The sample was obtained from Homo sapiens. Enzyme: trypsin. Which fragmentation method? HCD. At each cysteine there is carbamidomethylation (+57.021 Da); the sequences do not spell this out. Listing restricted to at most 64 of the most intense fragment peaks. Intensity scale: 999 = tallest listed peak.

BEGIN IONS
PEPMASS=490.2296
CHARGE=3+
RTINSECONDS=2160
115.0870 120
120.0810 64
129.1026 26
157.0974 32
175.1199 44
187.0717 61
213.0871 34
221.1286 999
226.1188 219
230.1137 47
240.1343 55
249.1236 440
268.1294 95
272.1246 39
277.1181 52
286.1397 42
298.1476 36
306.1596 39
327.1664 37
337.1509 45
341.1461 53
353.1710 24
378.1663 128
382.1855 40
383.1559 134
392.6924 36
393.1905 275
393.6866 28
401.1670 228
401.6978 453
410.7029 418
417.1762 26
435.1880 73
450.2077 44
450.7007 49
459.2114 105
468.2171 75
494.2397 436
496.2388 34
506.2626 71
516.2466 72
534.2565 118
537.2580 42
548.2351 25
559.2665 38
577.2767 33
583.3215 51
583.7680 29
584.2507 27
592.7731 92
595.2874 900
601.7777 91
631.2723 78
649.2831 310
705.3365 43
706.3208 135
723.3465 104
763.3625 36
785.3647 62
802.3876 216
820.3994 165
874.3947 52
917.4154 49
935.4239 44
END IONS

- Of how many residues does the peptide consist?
  Its length is 13 residues.

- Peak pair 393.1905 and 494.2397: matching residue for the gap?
  Subtraction gives 101.0492, which matches the residue mass of threonine (T) (101.0477).

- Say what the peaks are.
  221.1286 [a2] | 595.2874 [y5] | 401.6978 [y7-H2O 2+] | 249.1236 [b2] | 494.2397 [y4] | 410.7029 [y7 2+] | 649.2831 [b6] | 393.1905 [y3] | 401.1670 [int EGVD] | 226.1188 [int PQ] | 802.3876 [y7-H2O] | 820.3994 [y7] | 706.3208 [y6-NH3] | 378.1663 [b3] | 534.2565 [b5] | 459.2114 [y8-H2O 2+] | 723.3465 [y6] | 268.1294 [int EGV-H2O] | 601.7777 [y11-H2O 2+] | 631.2723 [b6-H2O] | 468.2171 [y8 2+] | 435.1880 [b4] | 516.2466 [b5-H2O] | 506.2626 [a5] | 120.0810 [F immonium] | 187.0717 [int EG] | 341.1461 [int DPQ] | 874.3947 [b8] | 277.1181 [int FE] | 917.4154 [y8-H2O] | 230.1137 [int QT] | 175.1199 [y1] | 935.4239 [y8] | 705.3365 [y6-H2O] | 537.2580 [y10-H2O 2+] | 286.1397 [int EGV] | 306.1596 [y2] | 272.1246 [int GVD] | 327.1664 [int PQT] | 298.1476 [y5 2+] | 213.0871 [int DP] | 577.2767 [y5-H2O] | 157.0974 [int GV] | 417.1762 [b4-H2O] | 129.1026 [int GV-CO] | 353.1710 [y6-H2O 2+]

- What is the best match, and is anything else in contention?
  TFEGVDPQTTSMR
How sure: high

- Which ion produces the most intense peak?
  m/z 221.1286 is due to a2, that is, the first 2 residues (TF), charge 1+, minus CO.

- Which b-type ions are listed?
  b2, b3, b4, b5, b6 and b8.

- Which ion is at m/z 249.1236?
  The peak at m/z 249.1236 is the ion b2, which here means the first 2 residues (TF), charge 1+.